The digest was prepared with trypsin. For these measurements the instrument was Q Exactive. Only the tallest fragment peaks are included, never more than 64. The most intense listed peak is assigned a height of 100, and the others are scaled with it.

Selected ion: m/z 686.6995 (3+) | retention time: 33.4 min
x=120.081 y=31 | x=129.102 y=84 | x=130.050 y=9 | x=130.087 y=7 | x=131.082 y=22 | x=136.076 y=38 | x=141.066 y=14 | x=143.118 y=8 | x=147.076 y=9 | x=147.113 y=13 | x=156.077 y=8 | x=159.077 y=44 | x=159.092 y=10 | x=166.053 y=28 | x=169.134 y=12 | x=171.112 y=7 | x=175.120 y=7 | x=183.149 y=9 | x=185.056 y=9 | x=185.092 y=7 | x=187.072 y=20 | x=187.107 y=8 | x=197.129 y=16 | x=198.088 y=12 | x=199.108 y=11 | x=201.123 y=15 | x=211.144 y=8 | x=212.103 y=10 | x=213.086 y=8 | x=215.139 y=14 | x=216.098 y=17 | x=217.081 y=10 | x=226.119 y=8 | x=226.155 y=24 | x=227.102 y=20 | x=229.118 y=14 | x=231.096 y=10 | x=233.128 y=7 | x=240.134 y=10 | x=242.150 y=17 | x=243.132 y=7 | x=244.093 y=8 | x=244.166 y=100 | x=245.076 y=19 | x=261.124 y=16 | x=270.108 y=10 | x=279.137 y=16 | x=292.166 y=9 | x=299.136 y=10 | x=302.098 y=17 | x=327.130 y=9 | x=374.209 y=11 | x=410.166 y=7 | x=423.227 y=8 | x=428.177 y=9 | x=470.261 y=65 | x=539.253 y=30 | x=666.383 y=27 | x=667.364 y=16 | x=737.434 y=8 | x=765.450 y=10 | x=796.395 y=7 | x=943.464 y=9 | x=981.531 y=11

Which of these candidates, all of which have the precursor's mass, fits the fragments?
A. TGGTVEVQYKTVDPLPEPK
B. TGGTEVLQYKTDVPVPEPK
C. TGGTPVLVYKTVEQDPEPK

B, TGGTEVLQYKTDVPVPEPK. Matching the b and y ions to the spectrum gives 6 for A, 9 for B and 6 for C.

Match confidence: 0.99
Annotation:
- y1, 147.113
- y2, 244.166
- y3 2+, 187.107
- y4, 470.261
- y6, 666.383
- y7, 765.450
- y9, 981.531
- b2, 159.077
- b3, 216.098
- y1-H2O, 129.102
- y1-NH3, 130.087
- y2-H2O, 226.155
- b2-H2O, 141.066
- b3-H2O, 198.088
- b4-H2O, 299.136
- b5-H2O, 428.177
- a2, 131.082
- int(PVPE), 423.227
- imm(Y), 136.076